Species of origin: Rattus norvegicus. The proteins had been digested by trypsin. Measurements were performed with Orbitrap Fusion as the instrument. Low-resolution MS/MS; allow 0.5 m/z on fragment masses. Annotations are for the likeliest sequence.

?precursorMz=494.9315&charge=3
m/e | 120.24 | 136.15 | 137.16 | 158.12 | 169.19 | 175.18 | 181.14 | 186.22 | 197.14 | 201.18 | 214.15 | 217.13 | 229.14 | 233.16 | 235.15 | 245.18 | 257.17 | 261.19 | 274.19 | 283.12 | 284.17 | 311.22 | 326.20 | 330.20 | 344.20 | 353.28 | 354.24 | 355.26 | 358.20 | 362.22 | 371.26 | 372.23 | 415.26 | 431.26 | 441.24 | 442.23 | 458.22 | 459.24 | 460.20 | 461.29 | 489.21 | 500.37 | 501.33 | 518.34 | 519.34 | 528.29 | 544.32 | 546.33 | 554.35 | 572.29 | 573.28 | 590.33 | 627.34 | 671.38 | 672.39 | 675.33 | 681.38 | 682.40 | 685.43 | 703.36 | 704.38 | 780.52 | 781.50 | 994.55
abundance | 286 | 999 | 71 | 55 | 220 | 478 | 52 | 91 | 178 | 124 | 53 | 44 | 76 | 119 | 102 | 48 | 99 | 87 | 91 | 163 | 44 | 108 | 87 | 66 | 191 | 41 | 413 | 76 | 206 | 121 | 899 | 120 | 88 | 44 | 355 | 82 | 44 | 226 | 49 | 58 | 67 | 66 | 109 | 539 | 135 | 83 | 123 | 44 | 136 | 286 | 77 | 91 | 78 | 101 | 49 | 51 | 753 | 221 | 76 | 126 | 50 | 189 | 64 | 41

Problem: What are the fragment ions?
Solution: F immonium 120.24, Y immonium 136.15, y1-NH3 158.12, y1 175.18, y3(2+) 186.22, a2 201.18, b2 229.14, y2-NH3 257.17, y2 274.19, b3 326.20, y3-H2O 353.28, y3-NH3 354.24, y3-NH3 13C 355.26, y3 371.26, y3 13C 372.23, b4 489.21, y4-H2O 500.37, y4-NH3 501.33, y4 518.34, y4 13C 519.34, b5-H2O 572.29, b5-H2O 13C 573.28, b5 590.33, y5 681.38, y5 13C 682.40, b6-H2O 685.43, b6 703.36, b6 13C 704.38, y6 780.52, y6 13C 781.50, y8 994.55

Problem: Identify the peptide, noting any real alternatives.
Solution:
* MPPYTIVYFPVR [high]

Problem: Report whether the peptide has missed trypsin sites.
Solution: Count: 0.